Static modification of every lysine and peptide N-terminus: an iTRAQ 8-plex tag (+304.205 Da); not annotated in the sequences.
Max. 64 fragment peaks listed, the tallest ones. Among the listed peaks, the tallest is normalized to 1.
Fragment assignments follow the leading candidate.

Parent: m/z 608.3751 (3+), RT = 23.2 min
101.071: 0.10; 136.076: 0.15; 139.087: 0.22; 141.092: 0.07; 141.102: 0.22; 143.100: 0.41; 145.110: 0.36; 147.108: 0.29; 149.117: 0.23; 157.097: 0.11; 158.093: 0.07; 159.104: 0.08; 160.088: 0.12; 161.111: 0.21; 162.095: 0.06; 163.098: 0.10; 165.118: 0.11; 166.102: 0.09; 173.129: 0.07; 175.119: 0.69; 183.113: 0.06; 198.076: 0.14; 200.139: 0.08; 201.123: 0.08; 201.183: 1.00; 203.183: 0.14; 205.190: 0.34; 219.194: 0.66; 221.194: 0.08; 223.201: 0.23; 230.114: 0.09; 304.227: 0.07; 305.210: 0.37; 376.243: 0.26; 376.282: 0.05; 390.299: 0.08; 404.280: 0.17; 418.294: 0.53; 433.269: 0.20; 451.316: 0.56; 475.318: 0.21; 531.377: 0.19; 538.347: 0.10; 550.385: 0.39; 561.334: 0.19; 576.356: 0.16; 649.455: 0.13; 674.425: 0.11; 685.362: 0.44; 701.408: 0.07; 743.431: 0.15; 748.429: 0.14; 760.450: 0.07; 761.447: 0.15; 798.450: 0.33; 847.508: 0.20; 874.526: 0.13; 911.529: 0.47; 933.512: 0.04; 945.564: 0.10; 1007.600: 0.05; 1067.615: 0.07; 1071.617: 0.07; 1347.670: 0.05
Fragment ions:
451.316,y1
550.385,y2
649.455,y3
433.269,b1
561.334,b2
761.447,b4
874.526,b5
945.564,b6
743.431,b4-H2O
101.071,imm(Q)
305.210,whole tag
Leading candidate: QQISLATQVVK
Estimated probability: 0.99
Alternatives: none found
Mods: only the fixed ones
Elemental formula: C67[13C]14H143N21[15N]2O23
Monoisotopic mass: 1822.1138 Da
Mass error: -5.6 ppm
Share of listed intensity explained: 19%
Bond coverage: 8 of 10
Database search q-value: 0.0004
Observed mass: 1822.103 Da

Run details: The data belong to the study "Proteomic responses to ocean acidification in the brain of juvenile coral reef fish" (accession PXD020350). The sample was obtained from Acanthochromis polyacanthus. Peptides were produced with trypsin as the protease. Measured on Q Exactive HF.